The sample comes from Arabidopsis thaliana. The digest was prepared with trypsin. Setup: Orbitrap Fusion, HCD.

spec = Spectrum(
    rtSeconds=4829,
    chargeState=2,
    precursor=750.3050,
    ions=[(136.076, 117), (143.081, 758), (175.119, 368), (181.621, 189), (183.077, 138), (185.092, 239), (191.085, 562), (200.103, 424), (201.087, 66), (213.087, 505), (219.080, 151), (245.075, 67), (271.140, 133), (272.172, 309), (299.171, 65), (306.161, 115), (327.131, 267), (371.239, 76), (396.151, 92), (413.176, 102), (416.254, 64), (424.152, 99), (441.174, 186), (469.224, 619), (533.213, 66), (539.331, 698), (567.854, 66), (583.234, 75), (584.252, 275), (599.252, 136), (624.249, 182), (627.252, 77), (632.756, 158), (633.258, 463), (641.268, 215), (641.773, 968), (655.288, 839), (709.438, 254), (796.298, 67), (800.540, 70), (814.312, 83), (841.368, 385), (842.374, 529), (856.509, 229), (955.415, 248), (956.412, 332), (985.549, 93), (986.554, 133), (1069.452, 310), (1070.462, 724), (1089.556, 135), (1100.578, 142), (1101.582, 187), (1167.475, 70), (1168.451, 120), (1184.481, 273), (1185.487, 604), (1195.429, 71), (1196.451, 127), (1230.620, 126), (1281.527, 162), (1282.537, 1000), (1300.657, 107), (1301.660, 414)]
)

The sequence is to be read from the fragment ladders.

The 2+ precursor at m/z 750.3050 corresponds to a neutral mass of 1498.595 Da.

The y ions, taken from the C-terminus, build up from water plus a proton (19.018):
y1 175.119: +156.101 = R
y2 306.161: +131.042 = M
y3 469.224: +163.063 = Y
y4 584.252: +115.028 = D
y5 655.288: +71.036 = A
y6 841.368: +186.080 = W
y7 955.415: +114.047 = N
y8 1069.452: +114.037 = N
y9 1184.481: +115.029 = D
y10 1281.527: +97.046 = P
Between the last y ion and the whole peptide (MH+): 218.08 = possibly A + M(+15.99), or M + S

From these steps alone: (218.08 Da)PDNNWADYMR.

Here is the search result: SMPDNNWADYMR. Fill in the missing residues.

SM accounts for the 218.08 gap (calc. 218.073).
Total: 1498.597 Da calculated, 1498.595 Da from the precursor.

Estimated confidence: 0.99
Annotation:
Y immonium	136.076
y1	175.119
a2	191.085
b2	219.080
y2	306.161
PDN internal	327.131
PDNN internal	441.174
y3	469.224
y4	584.252
PDNNW internal	627.252
y10-NH3++	632.756
y10++	641.268
y5	655.288
y6	841.368
y7	955.415
y8	1069.452
y9	1184.481
y10	1281.527